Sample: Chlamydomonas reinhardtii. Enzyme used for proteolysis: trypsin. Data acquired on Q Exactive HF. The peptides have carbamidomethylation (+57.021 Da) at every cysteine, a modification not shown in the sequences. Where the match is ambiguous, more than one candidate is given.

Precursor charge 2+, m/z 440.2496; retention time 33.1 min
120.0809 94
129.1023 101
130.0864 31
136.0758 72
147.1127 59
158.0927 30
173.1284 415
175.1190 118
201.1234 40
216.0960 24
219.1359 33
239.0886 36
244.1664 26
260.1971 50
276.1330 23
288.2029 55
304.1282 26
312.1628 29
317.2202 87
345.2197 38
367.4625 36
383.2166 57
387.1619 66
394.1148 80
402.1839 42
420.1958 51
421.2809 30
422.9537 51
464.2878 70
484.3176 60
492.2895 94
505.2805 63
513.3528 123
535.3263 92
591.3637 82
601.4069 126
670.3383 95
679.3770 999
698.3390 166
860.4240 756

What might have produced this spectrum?
* SIGSAFGLK: 0.99

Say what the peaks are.
immonium F: 120.0809
y1-H2O: 129.1023
y1-NH3: 130.0864
y1: 147.1127
a2: 173.1284
b2: 201.1234
internal GSA: 216.0960
y2: 260.1971
internal AFG: 276.1330
y3: 317.2202
y4: 464.2878
y5: 535.3263
y7: 679.3770

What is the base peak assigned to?
That's y7 at m/z 679.3770, in other words the last 7 residues (GSAFGLK), charge 1+.

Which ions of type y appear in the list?
y1, y2, y3, y4, y5 and y7.

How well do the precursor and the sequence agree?
The calculated m/z equals 440.2504; accordingly, the error equals -1.7 ppm.